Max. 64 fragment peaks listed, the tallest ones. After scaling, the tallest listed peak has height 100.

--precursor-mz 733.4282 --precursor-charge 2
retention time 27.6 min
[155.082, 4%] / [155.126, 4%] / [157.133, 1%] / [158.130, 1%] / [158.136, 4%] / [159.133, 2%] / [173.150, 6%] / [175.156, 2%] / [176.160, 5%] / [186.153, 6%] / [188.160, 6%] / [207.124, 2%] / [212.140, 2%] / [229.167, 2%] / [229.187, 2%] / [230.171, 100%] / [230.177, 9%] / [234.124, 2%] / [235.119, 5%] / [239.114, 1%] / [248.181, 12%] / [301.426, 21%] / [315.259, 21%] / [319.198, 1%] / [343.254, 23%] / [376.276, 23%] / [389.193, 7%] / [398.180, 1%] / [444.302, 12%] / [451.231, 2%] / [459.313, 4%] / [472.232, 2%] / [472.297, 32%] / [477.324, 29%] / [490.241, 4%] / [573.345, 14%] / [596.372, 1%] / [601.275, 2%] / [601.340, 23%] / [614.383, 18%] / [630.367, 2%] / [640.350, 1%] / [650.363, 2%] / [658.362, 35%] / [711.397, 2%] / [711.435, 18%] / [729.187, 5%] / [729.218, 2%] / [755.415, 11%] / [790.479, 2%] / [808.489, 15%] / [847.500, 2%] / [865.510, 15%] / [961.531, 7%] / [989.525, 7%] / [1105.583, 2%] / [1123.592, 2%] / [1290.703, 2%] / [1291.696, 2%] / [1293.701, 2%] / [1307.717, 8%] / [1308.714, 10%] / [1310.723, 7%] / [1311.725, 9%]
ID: (+229.16)-LEEGPPHTK(+229.16) - 0.99
Elemental formula: C60[13C]8H110N14[15N]2O19
Error: +5.2 ppm
Matched intensity: 75%
Backbone bonds with an ion: 8 of 8
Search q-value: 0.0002
Neutral mass: 1464.842 Da
Order not fixed by the main ion series: none
Peaks accounted for:
230.171,intact tag
658.362,b4
472.297,b2
477.324,y2
343.254,b1
376.276,y1
601.340,b3
315.259,a1
614.383,y3
711.435,y4
808.489,y5
865.510,y6
573.345,a3
444.302,a2
755.415,b5
961.531,a7
989.525,b7
389.193,int GPPH
235.119,int PH
155.082,int GP
459.313,y2-H2O
1105.583,y8-H2O
1123.592,y8
790.479,y5-H2O
847.500,y6-H2O
630.367,a4
207.124,int PH-CO
640.350,b4-H2O
239.114,int HT
596.372,y3-H2O

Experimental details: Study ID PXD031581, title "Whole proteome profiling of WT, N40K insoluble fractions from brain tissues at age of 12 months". The origin of the sample is Mus musculus. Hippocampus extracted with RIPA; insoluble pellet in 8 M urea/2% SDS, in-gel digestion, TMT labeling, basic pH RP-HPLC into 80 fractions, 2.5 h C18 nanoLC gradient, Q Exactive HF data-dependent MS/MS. Conditions of this sample: run type: fraction series; material: hippocampus; time: 12 months of age; extract: RIPA-insoluble fraction (8 M urea, 2% SDS); tmt mix: wild type and N40K transgenic; fraction: 35. The protease here was trypsin. Fragmentation: HCD; instrument: Q Exactive HF.